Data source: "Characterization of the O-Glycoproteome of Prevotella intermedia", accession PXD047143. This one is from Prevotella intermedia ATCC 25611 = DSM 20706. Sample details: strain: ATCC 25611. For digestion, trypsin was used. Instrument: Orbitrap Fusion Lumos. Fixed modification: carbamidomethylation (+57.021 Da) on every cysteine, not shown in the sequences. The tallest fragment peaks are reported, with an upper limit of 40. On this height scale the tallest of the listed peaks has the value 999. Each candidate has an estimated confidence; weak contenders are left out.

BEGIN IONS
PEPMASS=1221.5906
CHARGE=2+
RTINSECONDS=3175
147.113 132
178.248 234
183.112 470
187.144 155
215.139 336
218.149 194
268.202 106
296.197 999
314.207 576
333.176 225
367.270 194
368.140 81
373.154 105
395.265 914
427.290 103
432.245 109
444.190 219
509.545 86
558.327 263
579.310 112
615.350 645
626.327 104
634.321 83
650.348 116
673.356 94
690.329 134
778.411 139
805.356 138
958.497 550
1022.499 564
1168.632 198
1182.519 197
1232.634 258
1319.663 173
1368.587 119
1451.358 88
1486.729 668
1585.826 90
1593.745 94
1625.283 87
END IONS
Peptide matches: {"[+26.0157]-VGIVYGYANCSPLPM[+15.9949]QAFVDAK": 0.85, "[+26.0157]-VGIVYGYANCSPLP[+15.9949]MQAFVDAK": 0.05}
Localization is not certain.
Modifications: an acetaldehyde adduct on the N-terminus and oxidation on M15
Calculated mass: 2441.1759 Da
Precursor mass error: -3.8 ppm
Intensity explained: 68%
Cleavages seen: 16 of 21
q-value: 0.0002
Precursor neutral mass: 2441.167 Da
Peak assignments for the first candidate:
147.113: y1+
183.112: b2+
218.149: y2+
268.202: a3+
296.197: b3+
333.176: y3+
367.270: a4+
373.154: internal PM[+15.9949]Q
395.265: b4+
432.245: y4+
444.190: internal PM[+15.9949]QA
558.327: b5+
579.310: y5+
615.350: b6+
650.348: y6+
690.329: internal PM[+15.9949]QAFV
778.411: b7+
958.497: y9-CH4SO+
1022.499: y9+
1168.632: y11-CH4SO+
1232.634: y11+
1319.663: y12+
1593.745: y14+